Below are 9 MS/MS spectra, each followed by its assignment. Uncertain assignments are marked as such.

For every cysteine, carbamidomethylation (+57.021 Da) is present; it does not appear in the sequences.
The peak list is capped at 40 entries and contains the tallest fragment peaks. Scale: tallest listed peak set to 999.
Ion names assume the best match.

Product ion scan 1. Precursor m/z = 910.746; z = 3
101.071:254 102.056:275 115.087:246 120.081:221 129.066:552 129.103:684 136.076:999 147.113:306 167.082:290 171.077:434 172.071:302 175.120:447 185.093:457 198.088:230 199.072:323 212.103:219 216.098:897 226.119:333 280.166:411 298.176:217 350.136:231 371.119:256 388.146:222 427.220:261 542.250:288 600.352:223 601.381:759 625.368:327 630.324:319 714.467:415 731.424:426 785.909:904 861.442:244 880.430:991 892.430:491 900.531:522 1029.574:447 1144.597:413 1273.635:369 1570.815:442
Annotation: no ion series assigned
Possible identities: no peptide assigned

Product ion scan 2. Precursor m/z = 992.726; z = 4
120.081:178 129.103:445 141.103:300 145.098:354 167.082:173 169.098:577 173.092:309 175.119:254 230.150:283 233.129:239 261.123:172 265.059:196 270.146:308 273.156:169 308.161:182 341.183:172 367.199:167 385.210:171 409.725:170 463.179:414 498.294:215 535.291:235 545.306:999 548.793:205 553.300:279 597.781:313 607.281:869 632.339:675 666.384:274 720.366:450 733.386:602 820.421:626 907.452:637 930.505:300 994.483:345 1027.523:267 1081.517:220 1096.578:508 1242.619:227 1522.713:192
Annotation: no ion series assigned
Possible identities: no confident match

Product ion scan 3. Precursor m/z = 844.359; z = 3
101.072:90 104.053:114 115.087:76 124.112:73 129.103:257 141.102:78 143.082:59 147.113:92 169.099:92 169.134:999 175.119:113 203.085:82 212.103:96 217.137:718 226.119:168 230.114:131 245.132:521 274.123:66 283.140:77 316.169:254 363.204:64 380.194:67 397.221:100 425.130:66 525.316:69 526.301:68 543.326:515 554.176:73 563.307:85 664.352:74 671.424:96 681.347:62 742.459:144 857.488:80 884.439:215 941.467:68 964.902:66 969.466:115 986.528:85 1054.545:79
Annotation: no ion series assigned
Possible identities: unassigned

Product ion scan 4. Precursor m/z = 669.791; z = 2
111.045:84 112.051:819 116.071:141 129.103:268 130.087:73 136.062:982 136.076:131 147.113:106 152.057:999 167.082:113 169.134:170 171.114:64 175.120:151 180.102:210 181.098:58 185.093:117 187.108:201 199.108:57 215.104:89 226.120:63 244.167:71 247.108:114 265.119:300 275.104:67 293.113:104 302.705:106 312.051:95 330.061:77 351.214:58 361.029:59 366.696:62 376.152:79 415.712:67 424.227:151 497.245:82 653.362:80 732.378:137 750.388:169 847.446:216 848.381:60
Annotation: 116.071 [y1], 136.076 [Y immonium], 185.093 [y2-H3PO4], 265.119 [a2], 275.104 [b2-H2O], 293.113 [b2], 351.214 [int. PPR], 376.152 [y6^2], 424.227 [y8-H3PO4^2], 497.245 [y5-H3PO4], 653.362 [y6-H3PO4], 750.388 [y7-H3PO4], 847.446 [y8-H3PO4], 848.381 [y7]
Possible identities:
  EYTPPRPSQS(+79.97)P, probability 85%
  EYTPPRPS(+79.97)QSP, probability 15%
Same sequence; the site is what is uncertain.
Elemental formula: C55H84N15O22P
Matched intensity: 25%

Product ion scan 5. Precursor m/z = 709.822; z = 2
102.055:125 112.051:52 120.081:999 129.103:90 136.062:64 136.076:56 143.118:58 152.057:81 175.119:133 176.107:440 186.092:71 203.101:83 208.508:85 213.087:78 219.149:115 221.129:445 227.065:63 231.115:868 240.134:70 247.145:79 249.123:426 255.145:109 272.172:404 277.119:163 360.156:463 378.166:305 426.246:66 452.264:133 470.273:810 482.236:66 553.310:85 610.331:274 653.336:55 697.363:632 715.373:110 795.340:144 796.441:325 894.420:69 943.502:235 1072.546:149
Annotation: 102.055 [E immonium], 120.081 [F immonium], 175.119 [y1], 219.149 [int. FV-CO], 221.129 [a2], 231.115 [b2-H2O], 247.145 [int. FV], 249.123 [b2], 255.145 [y2-NH3], 272.172 [y2], 277.119 [int. EF], 360.156 [b3-H2O], 378.166 [b3], 452.264 [y4-H2O], 470.273 [y4], 553.310 [y5-H3PO4], 610.331 [y6-H3PO4], 697.363 [y7-H3PO4], 795.340 [y7], 943.502 [y9-H3PO4], 1072.546 [y10-H3PO4]
Possible identities:
  FTEFVSGT(+79.97)PTPR, probability 85%
  FTEFVSGTPT(+79.97)PR, probability 10%
Same sequence; the site is what is uncertain.
Elemental formula: C61H92N15O22P
Matched intensity: 78%

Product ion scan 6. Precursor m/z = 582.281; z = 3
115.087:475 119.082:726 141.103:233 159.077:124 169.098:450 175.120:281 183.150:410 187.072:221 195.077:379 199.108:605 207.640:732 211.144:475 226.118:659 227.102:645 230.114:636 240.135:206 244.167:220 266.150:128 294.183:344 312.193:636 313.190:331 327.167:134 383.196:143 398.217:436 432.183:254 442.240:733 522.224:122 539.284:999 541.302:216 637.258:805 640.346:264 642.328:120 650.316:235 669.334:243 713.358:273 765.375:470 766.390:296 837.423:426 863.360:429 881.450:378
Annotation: 175.120 [y1], 230.114 [b2], 240.135 [int. PAA], 294.183 [int. PLT-H2O], 312.193 [int. PLT], 327.167 [b3], 442.240 [y4-H3PO4], 541.302 [b5], 642.328 [y6-H3PO4], 713.358 [y7-H3PO4], 881.450 [y9-H3PO4]
Possible identities:
  TQPLTPQPAAAEPTS(+79.97)R, probability 60%
  TQPLTPQPAAAEPT(+79.97)SR, probability 35%
Same sequence; the site is what is uncertain.

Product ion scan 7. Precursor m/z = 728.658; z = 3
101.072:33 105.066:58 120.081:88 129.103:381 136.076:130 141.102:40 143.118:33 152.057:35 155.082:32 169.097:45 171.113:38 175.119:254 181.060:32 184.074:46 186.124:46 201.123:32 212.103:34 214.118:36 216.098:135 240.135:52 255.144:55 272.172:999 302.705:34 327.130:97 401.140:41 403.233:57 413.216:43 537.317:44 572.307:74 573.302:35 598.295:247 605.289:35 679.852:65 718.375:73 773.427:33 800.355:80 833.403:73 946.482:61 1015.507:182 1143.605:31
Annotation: no ion series assigned
Possible identities: no confident match

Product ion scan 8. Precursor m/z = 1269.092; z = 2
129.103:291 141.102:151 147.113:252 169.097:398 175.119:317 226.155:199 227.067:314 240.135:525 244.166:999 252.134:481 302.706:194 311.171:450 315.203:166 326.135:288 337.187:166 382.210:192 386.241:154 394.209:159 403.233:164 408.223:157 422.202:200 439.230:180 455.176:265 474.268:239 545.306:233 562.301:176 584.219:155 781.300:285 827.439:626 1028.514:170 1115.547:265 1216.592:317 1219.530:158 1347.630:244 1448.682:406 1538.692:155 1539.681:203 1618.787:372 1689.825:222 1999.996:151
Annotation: 175.119 [y1], 240.135 [int. APA], 311.171 [int. APAA], 337.187 [int. PAPA], 382.210 [int. PAAAA], 403.233 [y3], 408.223 [int. PAPAA], 439.230 [int. PAAAAG], 474.268 [y4], 545.306 [y5], 827.439 [y8], 1028.514 [y10], 1115.547 [y11], 1216.592 [y12], 1347.630 [y13], 1448.682 [y14], 1618.787 [y16], 1689.825 [y17], 1999.996 [y21]
Possible identities:
  TST(+79.97)PAPAAAAGLTMTSSNPNAAAVER, probability 55%
  TS(+79.97)TPAPAAAAGLTMTSSNPNAAAVER, probability 25%
  T(+79.97)STPAPAAAAGLTMTSSNPNAAAVER, probability 20%
Same sequence; the site is what is uncertain.

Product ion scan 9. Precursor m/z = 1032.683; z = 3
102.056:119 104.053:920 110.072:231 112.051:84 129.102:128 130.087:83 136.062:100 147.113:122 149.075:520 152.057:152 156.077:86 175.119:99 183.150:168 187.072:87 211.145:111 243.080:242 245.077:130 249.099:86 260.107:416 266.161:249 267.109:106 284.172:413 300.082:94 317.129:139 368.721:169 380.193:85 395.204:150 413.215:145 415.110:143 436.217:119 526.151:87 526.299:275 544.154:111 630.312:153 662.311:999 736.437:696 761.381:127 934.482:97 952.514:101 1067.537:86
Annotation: no ion series assigned
Possible identities: unknown

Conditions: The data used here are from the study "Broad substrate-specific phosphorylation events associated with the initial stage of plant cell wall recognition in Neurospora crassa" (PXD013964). The sample was obtained from Neurospora crassa. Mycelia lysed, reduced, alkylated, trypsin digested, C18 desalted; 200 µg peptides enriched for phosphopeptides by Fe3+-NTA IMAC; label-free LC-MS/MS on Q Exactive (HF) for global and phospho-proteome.